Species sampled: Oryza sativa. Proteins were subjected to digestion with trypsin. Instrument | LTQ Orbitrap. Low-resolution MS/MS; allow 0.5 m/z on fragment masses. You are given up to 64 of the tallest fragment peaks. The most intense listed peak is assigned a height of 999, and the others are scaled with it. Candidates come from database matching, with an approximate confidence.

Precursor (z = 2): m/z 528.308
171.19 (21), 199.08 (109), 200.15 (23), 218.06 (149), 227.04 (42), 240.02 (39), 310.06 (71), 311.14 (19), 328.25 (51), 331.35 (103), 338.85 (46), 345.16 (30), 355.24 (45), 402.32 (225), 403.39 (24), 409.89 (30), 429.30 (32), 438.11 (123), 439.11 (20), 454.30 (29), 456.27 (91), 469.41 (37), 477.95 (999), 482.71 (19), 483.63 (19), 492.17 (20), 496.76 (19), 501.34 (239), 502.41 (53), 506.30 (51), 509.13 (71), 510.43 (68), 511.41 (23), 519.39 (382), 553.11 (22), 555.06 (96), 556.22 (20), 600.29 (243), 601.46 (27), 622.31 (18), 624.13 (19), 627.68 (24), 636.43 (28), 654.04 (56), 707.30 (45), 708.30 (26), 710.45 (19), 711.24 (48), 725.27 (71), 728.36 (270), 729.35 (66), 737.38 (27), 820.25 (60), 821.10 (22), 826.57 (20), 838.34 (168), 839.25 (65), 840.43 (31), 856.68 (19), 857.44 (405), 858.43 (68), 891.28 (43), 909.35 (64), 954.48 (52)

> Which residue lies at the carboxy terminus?
K, that is, lysine.

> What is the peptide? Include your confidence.
TPEQVVAIAK
Confidence in the match: 99%

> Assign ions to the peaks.
y9(2+): 477.95
y8: 857.44
prec-H2O(2+): 519.39
y7: 728.36
y6: 600.29
y5: 501.34
y4: 402.32
b8: 838.34
y2: 218.06
b4-H2O: 438.11
b2: 199.08
y3: 331.35
b5: 555.06
b4: 456.27
b3-H2O: 310.06
b7: 725.27
y8 13C: 858.43
y7 13C: 729.35
b8 13C: 839.25
b9: 909.35
y5 13C: 502.41
y9: 954.48
b3: 328.25
b7-H2O: 707.30
y6 13C: 601.46
y4 13C: 403.39
b5 13C: 556.22

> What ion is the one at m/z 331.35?
What appears at m/z 331.35 is y3, namely the last 3 residues (IAK), charge 1+.

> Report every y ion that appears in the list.
y2, y3, y4, y5, y6, y7, y8 and y9.

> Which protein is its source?
2-isopropylmalate synthase (Os12g0138900, A0A8J8XWU7), residues 209 to 218 (other genes whose proteins hold it: 1).

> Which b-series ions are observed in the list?
b2, b3, b4, b5, b7, b8 and b9.